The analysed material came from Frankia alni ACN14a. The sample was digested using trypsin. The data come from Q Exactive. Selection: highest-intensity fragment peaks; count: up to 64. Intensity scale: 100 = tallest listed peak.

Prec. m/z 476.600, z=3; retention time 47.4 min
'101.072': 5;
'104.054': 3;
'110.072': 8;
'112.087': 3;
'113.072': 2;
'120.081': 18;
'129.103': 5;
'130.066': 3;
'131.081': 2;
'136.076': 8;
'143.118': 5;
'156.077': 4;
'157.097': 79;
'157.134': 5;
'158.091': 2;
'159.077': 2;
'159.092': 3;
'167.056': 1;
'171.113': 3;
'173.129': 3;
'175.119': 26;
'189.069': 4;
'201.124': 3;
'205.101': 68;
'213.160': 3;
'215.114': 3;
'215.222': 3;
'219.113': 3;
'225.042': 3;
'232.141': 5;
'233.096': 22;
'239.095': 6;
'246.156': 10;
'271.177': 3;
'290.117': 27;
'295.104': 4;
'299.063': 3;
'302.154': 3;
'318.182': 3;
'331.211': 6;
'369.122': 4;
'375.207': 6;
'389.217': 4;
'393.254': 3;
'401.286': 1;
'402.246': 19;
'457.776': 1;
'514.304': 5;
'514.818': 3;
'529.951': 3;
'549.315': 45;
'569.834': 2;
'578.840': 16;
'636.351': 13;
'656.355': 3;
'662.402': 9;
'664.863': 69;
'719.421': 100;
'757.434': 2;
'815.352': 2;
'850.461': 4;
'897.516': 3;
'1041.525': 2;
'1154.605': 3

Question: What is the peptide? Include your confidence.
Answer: VGDEIERDLLLR 99%

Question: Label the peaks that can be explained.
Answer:
- R-17 immonium, 112.087
- a2, 129.103
- b2, 157.097
- y1-17, 158.091
- y1, 175.119
- y2-17, 271.177
- y6^2+, 393.254
- y3, 401.286
- y7^2+, 457.776
- y9-18^2+, 569.834
- y9^2+, 578.840
- y10^2+, 636.351
- y11-17^2+, 656.355
- y11^2+, 664.863
- y7-17, 897.516
Probably co-isolated: TMGLFAVGR (2+), giving y2 232.141, b2 233.096, b3 290.117, y3 331.211, y4 402.246, y5 549.315, y6 662.402, y7 719.421, y8 850.461